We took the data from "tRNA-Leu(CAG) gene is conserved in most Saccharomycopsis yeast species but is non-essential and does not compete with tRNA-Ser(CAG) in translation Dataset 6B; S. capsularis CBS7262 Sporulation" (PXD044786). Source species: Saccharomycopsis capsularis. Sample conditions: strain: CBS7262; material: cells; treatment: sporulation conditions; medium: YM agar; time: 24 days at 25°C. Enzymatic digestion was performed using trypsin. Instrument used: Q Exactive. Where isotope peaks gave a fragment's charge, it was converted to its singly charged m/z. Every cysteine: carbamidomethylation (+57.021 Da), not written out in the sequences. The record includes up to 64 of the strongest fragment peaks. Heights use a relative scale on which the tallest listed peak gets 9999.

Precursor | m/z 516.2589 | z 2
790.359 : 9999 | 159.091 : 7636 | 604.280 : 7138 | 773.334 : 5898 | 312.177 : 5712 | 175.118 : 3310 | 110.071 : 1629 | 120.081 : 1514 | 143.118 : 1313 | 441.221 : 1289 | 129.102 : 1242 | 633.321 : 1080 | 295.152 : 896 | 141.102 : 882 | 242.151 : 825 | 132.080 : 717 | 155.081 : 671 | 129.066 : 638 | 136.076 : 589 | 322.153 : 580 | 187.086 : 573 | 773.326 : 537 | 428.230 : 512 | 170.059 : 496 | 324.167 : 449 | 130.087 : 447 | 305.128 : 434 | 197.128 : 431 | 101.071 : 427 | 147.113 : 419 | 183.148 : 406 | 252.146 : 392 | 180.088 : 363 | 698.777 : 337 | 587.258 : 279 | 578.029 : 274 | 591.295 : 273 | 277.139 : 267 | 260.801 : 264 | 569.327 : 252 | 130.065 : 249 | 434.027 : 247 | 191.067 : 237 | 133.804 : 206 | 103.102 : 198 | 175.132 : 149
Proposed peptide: AGIWYEHR
Confidence in the match: confident, 98%
Mods: none; Chemical formula: C48H66N14O12; Bonds covered: 6 of 7; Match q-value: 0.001; Precursor neutral mass: 1030.503 Da; Residues whose order the peaks leave open: A1-G2
Ion assignments: 790.359 (y5); 159.091 (imm W); 604.280 (y4); 773.334 (y5-NH3); 312.177 (y2); 175.118 (y1); 110.071 (imm H); 441.221 (y3); 295.152 (y2-NH3); 242.151 (b3); 129.066 (b2); 136.076 (imm Y); 428.230 (b4); 101.071 (a2); 587.258 (y4-NH3); 591.295 (b5)